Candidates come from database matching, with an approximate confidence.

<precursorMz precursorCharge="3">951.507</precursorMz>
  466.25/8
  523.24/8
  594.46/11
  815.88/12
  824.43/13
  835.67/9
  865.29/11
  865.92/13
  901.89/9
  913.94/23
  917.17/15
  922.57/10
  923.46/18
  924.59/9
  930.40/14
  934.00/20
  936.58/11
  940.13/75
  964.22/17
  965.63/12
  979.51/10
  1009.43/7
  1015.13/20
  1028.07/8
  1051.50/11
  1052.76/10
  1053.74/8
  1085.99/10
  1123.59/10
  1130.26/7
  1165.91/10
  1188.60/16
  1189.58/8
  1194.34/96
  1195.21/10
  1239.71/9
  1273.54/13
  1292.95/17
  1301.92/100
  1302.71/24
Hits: {"LHGGTPANFLDVGGGATVHQVTEAFK(tmt)": "very likely"}
Formula: C125[13C]4H199N34[15N]O38; Cleavages seen: 12 of 25; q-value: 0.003; Precursor neutral mass: 2851.499 Da
Fragment ions: 523.24 = y2 | 594.46 = y3 | 824.43 = y5 | 923.46 = y6 | 1051.50 = y7 | 1188.60 = y8 | 815.88 = y14++ | 865.92 = y15++ | 979.51 = y17++ | 1194.34 = y21++ | 1273.54 = y23++ | 1301.92 = y24++ | 466.25 = b5 | 1123.59 = b11 | 901.89 = b19++ | 965.63 = b20++ | 1015.13 = b21++ | 1130.26 = b23++ | 1165.91 = b24++ | 913.94 = y16-H2O++ or y25+++ | 924.59 = y6 M+1 | 1189.58 = y8 M+1

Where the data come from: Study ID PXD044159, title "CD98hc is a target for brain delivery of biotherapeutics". Species sampled: Homo sapiens. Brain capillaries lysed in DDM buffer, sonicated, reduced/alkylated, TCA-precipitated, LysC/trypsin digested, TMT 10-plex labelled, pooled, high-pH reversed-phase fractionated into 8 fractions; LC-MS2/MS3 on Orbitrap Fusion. Peptides were generated by digestion with trypsin. Which instrument and fragmentation? Orbitrap Fusion and CID. The fragment scans are low resolution (about ±0.5 m/z).